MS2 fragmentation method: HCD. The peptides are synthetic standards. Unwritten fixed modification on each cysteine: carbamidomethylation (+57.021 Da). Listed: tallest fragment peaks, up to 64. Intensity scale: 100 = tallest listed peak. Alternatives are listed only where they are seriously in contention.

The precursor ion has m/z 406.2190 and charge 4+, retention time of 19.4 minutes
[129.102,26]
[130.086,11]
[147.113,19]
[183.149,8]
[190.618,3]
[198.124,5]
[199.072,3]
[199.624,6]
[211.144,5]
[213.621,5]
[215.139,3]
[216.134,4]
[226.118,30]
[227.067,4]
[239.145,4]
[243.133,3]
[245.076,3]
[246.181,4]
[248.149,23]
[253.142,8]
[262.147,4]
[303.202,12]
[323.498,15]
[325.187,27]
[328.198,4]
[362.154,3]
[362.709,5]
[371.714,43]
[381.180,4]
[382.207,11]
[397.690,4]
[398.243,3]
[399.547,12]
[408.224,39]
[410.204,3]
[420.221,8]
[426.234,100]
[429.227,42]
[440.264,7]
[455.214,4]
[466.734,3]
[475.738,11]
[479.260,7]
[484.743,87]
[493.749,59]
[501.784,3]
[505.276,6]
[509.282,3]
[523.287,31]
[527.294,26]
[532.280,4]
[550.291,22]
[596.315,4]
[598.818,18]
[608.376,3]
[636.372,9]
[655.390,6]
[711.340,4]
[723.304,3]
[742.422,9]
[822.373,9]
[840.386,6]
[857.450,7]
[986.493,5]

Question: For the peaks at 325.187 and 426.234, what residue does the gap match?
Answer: The step is 101.047; threonine (T) has residue mass 101.048 and matches it.

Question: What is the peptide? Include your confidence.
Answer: PQVTPLEDSKSHGVK
Est. probability: 0.99

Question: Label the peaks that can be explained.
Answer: 147.11 [y1 +K], 246.18 [y2 +V], 303.20 [y3 +G], 440.26 [y4 +H], 527.29 [y5 +S], 655.39 [y6 +K], 328.20 [y6^2+], 742.42 [y7 +S], 371.71 [y7^2+], 857.45 [y8 +D], 429.23 [y8^2+], 986.49 [y9 +E], 493.75 [y9^2+], 550.29 [y10^2+ +L], 598.82 [y11^2+ +P], 399.55 [y11^3+], 226.12 [b2 +PQ], 325.19 [b3 +V], 426.23 [b4 +T], 523.29 [b5 +P], 636.37 [b6 +L], 129.10 [y1-18], 130.09 [y1-17], 509.28 [y5-18], 362.71 [y7-18^2+], 420.22 [y8-18^2+], 484.74 [y9-18^2+], 408.22 [b4-18], 505.28 [b5-18], 198.12 [a2], 608.38 [a6], 183.15 [internal PL-28], 211.14 [internal PL], 215.14 [internal LE-28], 216.13 [internal SK], 227.07 [internal ED-18], 243.13 [internal LE], 245.08 [internal ED], 455.21 [internal PLED]